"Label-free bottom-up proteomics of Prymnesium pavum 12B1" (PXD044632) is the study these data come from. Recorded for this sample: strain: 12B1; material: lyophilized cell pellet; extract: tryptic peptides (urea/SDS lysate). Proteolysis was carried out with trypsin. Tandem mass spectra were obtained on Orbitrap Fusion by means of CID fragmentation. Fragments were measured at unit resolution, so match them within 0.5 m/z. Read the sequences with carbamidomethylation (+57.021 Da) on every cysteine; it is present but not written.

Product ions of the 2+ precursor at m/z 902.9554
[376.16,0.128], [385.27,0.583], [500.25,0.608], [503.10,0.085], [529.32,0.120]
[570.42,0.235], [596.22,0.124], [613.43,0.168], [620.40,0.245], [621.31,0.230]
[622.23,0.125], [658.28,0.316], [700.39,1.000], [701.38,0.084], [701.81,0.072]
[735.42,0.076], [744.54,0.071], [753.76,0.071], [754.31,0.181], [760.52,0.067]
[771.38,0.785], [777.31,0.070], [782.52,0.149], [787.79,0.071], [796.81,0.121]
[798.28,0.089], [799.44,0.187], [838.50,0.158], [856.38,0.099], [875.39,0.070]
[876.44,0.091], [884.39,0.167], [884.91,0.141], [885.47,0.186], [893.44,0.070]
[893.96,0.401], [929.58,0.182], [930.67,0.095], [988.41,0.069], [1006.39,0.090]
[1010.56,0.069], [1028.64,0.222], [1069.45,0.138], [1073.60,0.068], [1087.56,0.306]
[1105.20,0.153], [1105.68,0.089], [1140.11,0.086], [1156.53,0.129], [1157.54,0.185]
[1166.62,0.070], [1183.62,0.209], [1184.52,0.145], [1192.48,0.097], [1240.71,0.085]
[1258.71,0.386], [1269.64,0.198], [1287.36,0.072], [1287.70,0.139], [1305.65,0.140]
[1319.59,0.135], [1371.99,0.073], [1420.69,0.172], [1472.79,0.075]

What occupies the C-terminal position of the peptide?
Arginine (R)

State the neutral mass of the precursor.
That works out to 1803.896 Da: (m/z − 1.00728) × 2.

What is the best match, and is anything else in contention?
CATTLTEQTVSLDPLR
Assignment confidence: 0.99

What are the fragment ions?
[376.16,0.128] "?", [385.27,0.583] "y3", [500.25,0.608] "y4", [503.10,0.085] "?", [529.32,0.120] "b5-H2O"
[570.42,0.235] "y10-H2O++", [596.22,0.124] "?", [613.43,0.168] "y5", [620.40,0.245] "a6", [621.31,0.230] "?"
[622.23,0.125] "?", [658.28,0.316] "?", [700.39,1.000] "y6", [701.38,0.084] "y6 isotope", [701.81,0.072] "?"
[735.42,0.076] "?", [744.54,0.071] "?", [753.76,0.071] "?", [754.31,0.181] "?", [760.52,0.067] "?"
[771.38,0.785] "?", [777.31,0.070] "b7", [782.52,0.149] "y7-NH3", [787.79,0.071] "?", [796.81,0.121] "?"
[798.28,0.089] "?", [799.44,0.187] "y7", [838.50,0.158] "?", [856.38,0.099] "?", [875.39,0.070] "?"
[876.44,0.091] "?", [884.39,0.167] "?", [884.91,0.141] "?", [885.47,0.186] "?", [893.44,0.070] "?"
[893.96,0.401] "parent-H2O++", [929.58,0.182] "?", [930.67,0.095] "?", [988.41,0.069] "b9-H2O", [1006.39,0.090] "b9"
[1010.56,0.069] "y9-H2O", [1028.64,0.222] "y9", [1069.45,0.138] "?", [1073.60,0.068] "?", [1087.56,0.306] "b10-H2O"
[1105.20,0.153] "?", [1105.68,0.089] "?", [1140.11,0.086] "?", [1156.53,0.129] "?", [1157.54,0.185] "y10"
[1166.62,0.070] "?", [1183.62,0.209] "?", [1184.52,0.145] "?", [1192.48,0.097] "b11", [1240.71,0.085] "?"
[1258.71,0.386] "y11", [1269.64,0.198] "?", [1287.36,0.072] "?", [1287.70,0.139] "b12-H2O", [1305.65,0.140] "b12"
[1319.59,0.135] "?", [1371.99,0.073] "?", [1420.69,0.172] "b13", [1472.79,0.075] "y13"

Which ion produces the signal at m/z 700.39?
m/z: 700.39 | Ion: y6 | Description: the last 6 residues (SLDPLR), charge 1+

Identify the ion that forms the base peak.
The ion y6 gives the peak at m/z 700.39; it corresponds to the last 6 residues (SLDPLR), charge 1+.

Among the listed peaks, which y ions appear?
y3, y4, y5, y6, y7, y9, y10, y11 and y13.

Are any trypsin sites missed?
Zero.